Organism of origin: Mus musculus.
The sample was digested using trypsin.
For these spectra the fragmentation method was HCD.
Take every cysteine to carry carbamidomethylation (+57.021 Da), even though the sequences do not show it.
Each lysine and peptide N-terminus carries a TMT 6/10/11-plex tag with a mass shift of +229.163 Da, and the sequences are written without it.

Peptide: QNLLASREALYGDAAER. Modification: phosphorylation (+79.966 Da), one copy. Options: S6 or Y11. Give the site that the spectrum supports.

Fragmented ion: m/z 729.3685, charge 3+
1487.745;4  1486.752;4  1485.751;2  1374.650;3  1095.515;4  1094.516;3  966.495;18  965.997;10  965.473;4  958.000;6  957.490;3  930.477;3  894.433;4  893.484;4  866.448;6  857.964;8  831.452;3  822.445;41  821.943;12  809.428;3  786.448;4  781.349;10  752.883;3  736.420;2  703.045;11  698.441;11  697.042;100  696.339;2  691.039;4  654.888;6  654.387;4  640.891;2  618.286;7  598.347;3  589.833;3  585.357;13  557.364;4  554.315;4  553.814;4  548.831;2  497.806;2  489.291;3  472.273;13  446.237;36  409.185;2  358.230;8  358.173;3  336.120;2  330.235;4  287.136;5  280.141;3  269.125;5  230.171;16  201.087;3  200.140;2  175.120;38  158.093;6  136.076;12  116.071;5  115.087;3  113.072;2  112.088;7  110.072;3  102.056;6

Ion evidence (y7 at 781.349, y8 at 894.433 and y9 at 965.473) fits S6, not Y11. The modified residue is S6: QNLLAS[Phospho]REALYGDAAER.

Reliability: very strong
Peak assignments: 102.056 [immonium E], 112.088 [immonium R-NH3], 136.076 [immonium Y], 158.093 [y1-NH3], 175.120 [y1], 230.171 [intact tag], 287.136 [y2-NH3], 330.235 [a1], 336.120 [YGD internal], 358.173 [y3-NH3], 358.230 [b1], 446.237 [y4], 472.273 [b2], 497.806 [b7-H3PO4²⁺], 557.364 [a3], 585.357 [b3], 618.286 [y6], 654.387 [b10-H3PO4²⁺], 654.888 [b10-H3PO4²⁺ iso1], 698.441 [b4], 781.349 [y7], 821.943 [b13-H3PO4²⁺], 894.433 [y8], 965.473 [y9], 1094.516 [y10]